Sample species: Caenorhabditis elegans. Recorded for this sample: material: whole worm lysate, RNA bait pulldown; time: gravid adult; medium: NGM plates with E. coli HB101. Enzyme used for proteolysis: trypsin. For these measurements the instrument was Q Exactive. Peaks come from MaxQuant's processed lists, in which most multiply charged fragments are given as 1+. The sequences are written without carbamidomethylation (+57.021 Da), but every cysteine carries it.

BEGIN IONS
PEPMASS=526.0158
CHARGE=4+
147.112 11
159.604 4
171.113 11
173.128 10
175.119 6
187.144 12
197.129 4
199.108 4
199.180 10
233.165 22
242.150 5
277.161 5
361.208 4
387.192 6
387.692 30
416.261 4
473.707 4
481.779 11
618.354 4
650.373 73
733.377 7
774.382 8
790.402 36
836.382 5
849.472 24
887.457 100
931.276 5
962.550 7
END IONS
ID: TPASHDDNTTVLGAAPHQIR, probable, 90%
PTMs: none
Chemical formula: C88H141N29O31
Intensity explained: 36%
Cleavages seen: 8 of 19
Protein match: Ubiquitin-like modifier-activating enzyme ATG7 (atg-7, G5EBK4)
Residues: 554-573
Protein's organism: Caenorhabditis elegans
Stretches of unproven order: T1-P2, A3-V11, G13-A14, Q18-I19
Labelled peaks: 171.11 (a2); 175.12 (y1); 199.11 (b2); 242.15 (a3); 277.16 (y4^2+); 361.21 (y6^2+); 416.26 (y3); 481.78 (y9^2+); 650.37 (y5); 849.47 (y8); 962.55 (y9)